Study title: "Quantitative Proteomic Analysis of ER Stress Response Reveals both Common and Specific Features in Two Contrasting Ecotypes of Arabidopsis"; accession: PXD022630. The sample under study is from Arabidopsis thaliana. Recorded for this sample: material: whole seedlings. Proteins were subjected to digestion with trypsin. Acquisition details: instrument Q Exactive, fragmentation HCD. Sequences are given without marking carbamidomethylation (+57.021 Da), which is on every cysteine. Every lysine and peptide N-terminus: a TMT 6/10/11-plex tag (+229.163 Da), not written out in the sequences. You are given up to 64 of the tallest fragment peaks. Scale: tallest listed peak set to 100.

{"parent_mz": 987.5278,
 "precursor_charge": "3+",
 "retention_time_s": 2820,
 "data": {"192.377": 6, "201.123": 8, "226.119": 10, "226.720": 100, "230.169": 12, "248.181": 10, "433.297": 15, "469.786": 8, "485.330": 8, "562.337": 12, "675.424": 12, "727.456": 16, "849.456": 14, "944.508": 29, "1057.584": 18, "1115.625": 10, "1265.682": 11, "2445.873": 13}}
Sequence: AIALECGILSSDADLSEPTLIEGK
Probability: 90%
Not ruled out: -
Modified residues: only the fixed ones
Molecular formula: C123[13C]8H220N28[15N]2O44S
Theoretical neutral mass: 2959.5829 Da
Matched intensity: 42%
Bond coverage: 7 of 23
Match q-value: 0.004
Identified fragments: 201.123 -> internal LS, 230.169 -> whole tag, 433.297 -> y2, 485.330 -> b3, 562.337 -> y3, 675.424 -> y4, 727.456 -> b5, 944.508 -> b7, 1057.584 -> b8